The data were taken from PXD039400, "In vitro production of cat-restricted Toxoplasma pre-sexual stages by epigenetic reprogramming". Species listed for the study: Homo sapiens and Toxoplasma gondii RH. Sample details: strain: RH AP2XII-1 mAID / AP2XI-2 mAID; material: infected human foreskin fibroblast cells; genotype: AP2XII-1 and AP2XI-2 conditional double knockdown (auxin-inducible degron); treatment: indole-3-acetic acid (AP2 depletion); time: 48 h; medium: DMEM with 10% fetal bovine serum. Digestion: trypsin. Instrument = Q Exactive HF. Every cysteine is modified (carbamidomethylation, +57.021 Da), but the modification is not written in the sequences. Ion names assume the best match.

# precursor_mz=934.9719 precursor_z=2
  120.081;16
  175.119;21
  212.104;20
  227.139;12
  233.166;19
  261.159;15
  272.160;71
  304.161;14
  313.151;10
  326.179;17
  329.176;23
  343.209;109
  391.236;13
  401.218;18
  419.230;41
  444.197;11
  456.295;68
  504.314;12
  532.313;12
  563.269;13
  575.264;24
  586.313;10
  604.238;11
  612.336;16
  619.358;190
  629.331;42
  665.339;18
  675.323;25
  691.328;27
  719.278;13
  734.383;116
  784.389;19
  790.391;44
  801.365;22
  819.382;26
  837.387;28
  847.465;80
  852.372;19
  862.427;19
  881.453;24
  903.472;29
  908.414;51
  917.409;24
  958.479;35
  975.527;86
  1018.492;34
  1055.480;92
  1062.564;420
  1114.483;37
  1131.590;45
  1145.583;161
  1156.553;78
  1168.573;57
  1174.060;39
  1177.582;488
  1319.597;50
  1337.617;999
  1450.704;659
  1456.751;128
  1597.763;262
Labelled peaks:
175.12,y1
343.21,y3
456.30,y4
619.36,y5
734.38,y6
847.47,y7
975.53,y8
1062.56,y9
1177.58,y10
1337.62,y11
1450.70,y12
1597.76,y13
272.16,b3
419.23,b4
532.31,b5
326.18,y3-NH3
1319.60,y11-H2O
790.39,y13-H2O++
401.22,b4-H2O
391.24,a4
233.17,internal LF-CO
261.16,internal LF
120.08,F immonium
Possible peptides:
1. SALFLCDSQLDYLPAR - 0.90
Formula: C83H129N21O26S; Monoisotopic mass: 1867.9138 Da; Error: +8.2 ppm; Explained intensity: 75%; Measured neutral mass: 1867.929 Da; Residues the ladder does not order: S1-L3, P14-A15
Looks chimeric with: VTPNPDLLDLVQTADEK (2+, m/z 934.49): y5 563.27, y6 691.33, y10 1131.59, y13 1456.75